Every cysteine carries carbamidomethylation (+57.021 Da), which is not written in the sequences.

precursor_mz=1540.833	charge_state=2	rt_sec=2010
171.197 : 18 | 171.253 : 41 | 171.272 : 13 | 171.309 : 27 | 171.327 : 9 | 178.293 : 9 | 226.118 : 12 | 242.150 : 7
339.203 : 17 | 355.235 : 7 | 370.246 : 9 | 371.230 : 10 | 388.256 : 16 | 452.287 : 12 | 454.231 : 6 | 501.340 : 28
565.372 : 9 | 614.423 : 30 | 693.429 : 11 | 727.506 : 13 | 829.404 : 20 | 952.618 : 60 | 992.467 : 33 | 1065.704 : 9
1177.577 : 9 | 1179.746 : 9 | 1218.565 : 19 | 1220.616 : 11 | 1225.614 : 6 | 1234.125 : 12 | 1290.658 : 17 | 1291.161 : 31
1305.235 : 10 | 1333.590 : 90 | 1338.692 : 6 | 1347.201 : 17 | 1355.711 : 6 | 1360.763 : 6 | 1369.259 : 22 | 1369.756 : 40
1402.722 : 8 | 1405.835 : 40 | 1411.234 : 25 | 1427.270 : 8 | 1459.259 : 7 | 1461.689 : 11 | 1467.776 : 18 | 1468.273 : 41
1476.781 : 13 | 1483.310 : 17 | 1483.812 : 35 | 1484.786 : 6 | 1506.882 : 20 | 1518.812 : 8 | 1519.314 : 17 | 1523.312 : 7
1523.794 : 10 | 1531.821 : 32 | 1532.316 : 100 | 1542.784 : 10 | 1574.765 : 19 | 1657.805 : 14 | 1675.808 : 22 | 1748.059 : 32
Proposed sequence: DLDELSRYPEDKITPENLPQILLQLK
Match probability: 0.99
Modified residues: none
Chemical formula: C138H226N34O45
Backbone bonds with an ion: 18 of 25
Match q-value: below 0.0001
Observed mass: 3079.651 Da
Peak assignments: 1532.316 precursor-NH3^2; 1333.590 b11; 952.618 y8; 1468.273 b25^2 13C; 1405.835 y12; 1369.756 y23^2 13C; 1483.812 y25^2 13C; 992.467 b8; 1531.821 precursor-H2O^2; 1748.059 y15; 1291.161 b22^2 13C; 614.423 y5; 501.340 y4; 1411.234 b24^2; 1675.808 b14; 1369.259 y23^2; 1506.882 y13; 829.404 b7; 1574.765 b13; 1218.565 b10; 1467.776 b25^2; 339.203 int(LPQ); 1290.658 b22^2; 1347.201 b23^2; 1483.310 y25^2; 388.256 y3; 1657.805 b14-H2O; 727.506 y6; 1234.125 b21^2; 452.287 int(LPQI); 226.118 int(PQ); 693.429 int(PQILLQ); 1461.689 b12; 371.230 y3-NH3; 1065.704 y9; 370.246 y3-H2O; 1177.577 b20^2; 1179.746 y10; 565.372 int(PQILL); 1402.722 b24-NH3^2; 355.235 int(QIL); 242.150 int(QI); 1459.259 b25-NH3^2; 454.231 int(PENL); 1225.614 b21-NH3^2; 1338.692 b23-NH3^2

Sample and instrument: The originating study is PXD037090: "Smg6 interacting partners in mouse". The sample originates from Mus musculus. Sample details: material: chromatoid body from testis; genotype: Smg6 germ-cell conditional knockout (Ngn3-Cre); extract: DDX4 immunoprecipitation (chromatoid body isolation). Peptides were produced with trypsin as the protease. How were the spectra acquired? On LTQ Orbitrap Elite, using HCD.